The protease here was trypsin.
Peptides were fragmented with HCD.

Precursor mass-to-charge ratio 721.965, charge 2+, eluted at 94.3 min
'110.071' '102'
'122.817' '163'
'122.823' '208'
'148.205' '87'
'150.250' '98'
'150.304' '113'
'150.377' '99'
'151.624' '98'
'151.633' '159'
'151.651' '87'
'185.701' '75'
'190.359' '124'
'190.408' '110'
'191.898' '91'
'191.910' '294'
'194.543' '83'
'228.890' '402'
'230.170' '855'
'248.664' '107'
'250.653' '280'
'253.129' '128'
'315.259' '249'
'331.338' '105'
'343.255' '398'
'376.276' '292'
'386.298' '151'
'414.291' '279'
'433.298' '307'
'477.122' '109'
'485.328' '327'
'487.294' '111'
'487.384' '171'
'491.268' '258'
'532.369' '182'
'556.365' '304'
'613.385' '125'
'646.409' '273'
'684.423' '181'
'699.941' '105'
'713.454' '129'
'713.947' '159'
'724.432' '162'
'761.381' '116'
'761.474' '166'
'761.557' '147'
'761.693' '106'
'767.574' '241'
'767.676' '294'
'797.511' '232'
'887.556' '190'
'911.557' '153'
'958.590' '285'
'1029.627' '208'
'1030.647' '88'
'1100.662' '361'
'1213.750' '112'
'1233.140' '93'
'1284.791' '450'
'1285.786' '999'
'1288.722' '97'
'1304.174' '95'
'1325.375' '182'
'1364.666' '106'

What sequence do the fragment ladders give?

Neutral precursor mass: 1441.915 Da, from m/z 721.965 at charge 2+.

Here is the y series, read from the C-terminus and starting from water plus a proton (19.018):
y1 376.276: +357.258 = K(+229.16)
y2 433.298: +57.022 = G
y3 532.369: +99.071 = V
y4 646.409: +114.040 = N
y 887.556: +241.147 = a mass that would fit L/I + Q
y 958.590: +71.034 = A
y 1029.627: +71.037 = A
y 1100.662: +71.035 = A
Delta (MH+ - last y): 342.26 = L/I with the terminal +229.16

b ladder from the N-terminus, baseline proton = 1.007:
b1 343.255: +342.248 = L/I with the terminal +229.16
b2 414.291: +71.036 = A
b3 485.328: +71.037 = A
b4 556.365: +71.037 = A
b5 613.385: +57.020 = G
b6 684.423: +71.038 = A
b7 797.511: +113.088 = L/I
b8 911.557: +114.046 = N
(MH+ - H2O) less the final b ion: 513.36 = a mass that would fit K(+229.16) + R

Calculated mass 1441.902 Da; matched peptide [+229.1629]-LAAAGAINVGK[+229.1629]. The ladders do not distinguish L from I.

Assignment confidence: good
Peak identities:
230.17 cleaved tag
315.26 a1
343.26 b1
376.28 y1
386.30 a2
414.29 b2
433.30 y2
485.33 b3
532.37 y3
556.37 b4
613.39 b5
646.41 y4
684.42 b6
713.45 precursor-NH3^2
797.51 b7
887.56 y7
911.56 b8
958.59 y8
1029.63 y9
1100.66 y10